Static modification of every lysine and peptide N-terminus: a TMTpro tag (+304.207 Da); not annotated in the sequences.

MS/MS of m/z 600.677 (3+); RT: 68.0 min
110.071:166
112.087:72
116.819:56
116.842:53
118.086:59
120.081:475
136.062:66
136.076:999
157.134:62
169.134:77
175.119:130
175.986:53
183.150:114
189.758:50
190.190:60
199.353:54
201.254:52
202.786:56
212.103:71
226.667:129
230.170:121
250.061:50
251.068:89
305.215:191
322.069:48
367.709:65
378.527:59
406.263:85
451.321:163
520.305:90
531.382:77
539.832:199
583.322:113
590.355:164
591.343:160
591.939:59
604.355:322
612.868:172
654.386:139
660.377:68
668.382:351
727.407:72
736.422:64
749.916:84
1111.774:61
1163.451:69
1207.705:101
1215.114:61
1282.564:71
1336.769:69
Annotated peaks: 112.09 immonium R-NH3 | 118.09 y1 | 136.08 immonium Y | 305.22 cleaved tag | 539.83 b6(2+) | 604.36 b7(2+) | 668.38 b8(2+) | 749.92 b9(2+) | 1207.71 b7
Match: IRDLLYEQYAIV
Conf.: strong
Backbone bonds with an ion: 5 of 11 | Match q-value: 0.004 | Protein: Cleavage and polyadenylation specificity factor subunit 2 (CPSF2, Q9P2I0) | Taxon: Homo sapiens | Order not fixed by the main ion series: I1-Y6, A10-I11

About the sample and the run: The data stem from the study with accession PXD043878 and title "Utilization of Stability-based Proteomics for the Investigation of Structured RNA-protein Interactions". Source species: Homo sapiens. Recorded for this sample: strain: LNCaP; material: nuclear lysate. Cleavage enzyme: trypsin. The spectra come from Orbitrap Exploris 480, and fragmentation was by HCD.